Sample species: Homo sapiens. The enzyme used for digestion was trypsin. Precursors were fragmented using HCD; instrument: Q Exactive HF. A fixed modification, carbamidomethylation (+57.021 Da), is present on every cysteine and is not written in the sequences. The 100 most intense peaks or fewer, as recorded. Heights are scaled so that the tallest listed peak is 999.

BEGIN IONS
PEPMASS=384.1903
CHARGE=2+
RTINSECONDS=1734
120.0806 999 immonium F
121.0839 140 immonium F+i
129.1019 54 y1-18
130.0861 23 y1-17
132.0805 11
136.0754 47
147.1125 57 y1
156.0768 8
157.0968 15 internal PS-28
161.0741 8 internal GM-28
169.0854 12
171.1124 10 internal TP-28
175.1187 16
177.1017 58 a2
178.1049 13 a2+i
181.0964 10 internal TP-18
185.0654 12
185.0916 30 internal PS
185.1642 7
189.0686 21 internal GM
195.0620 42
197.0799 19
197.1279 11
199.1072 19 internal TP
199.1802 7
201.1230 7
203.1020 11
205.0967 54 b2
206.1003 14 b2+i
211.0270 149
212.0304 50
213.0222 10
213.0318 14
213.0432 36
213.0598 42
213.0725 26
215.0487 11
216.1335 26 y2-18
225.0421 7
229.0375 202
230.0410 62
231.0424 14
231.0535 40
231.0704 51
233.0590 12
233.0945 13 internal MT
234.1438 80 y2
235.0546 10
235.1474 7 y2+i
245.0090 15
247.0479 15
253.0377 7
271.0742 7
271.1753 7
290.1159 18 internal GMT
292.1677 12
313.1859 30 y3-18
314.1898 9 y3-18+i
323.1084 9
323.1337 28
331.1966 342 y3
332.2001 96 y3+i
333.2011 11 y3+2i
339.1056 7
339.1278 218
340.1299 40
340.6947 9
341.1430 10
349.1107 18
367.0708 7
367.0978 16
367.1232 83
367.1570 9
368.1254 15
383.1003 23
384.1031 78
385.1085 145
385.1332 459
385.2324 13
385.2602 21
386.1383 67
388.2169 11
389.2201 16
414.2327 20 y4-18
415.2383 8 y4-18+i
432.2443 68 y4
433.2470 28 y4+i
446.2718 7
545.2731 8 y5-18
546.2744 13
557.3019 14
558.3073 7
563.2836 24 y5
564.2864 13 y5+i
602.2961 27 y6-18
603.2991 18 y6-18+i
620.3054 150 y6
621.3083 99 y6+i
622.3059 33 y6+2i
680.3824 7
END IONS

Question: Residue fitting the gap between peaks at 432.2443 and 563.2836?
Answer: Between the peaks lies a gap of 131.0393, matching methionine (M), for which the residue mass is 131.0405.

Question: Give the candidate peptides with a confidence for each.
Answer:
1. FGMTPSK (confident)

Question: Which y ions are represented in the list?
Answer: y1, y2, y3, y4, y5 and y6.

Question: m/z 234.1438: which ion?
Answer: Ion y2 is the peak at m/z 234.1438: the last 2 residues (SK), charge 1+.

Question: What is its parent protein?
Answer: Transitional endoplasmic reticulum ATPase (VCP, P55072), residues 506 to 512.